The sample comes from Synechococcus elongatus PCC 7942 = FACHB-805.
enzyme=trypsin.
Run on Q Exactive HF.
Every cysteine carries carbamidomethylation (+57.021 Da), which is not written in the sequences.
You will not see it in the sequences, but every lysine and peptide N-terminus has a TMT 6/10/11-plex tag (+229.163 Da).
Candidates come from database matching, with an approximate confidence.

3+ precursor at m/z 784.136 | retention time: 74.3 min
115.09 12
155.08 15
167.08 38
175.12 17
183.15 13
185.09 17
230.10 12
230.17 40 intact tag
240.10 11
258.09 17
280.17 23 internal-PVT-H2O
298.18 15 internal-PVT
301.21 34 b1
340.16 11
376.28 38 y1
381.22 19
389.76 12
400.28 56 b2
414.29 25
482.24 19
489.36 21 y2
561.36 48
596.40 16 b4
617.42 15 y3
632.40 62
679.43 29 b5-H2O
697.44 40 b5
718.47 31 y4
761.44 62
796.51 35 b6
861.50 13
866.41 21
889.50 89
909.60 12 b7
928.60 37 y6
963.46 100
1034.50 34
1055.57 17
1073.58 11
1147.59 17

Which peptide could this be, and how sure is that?
1. AVPVTVIQAGPCPITQIK (99%)

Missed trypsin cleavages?
None.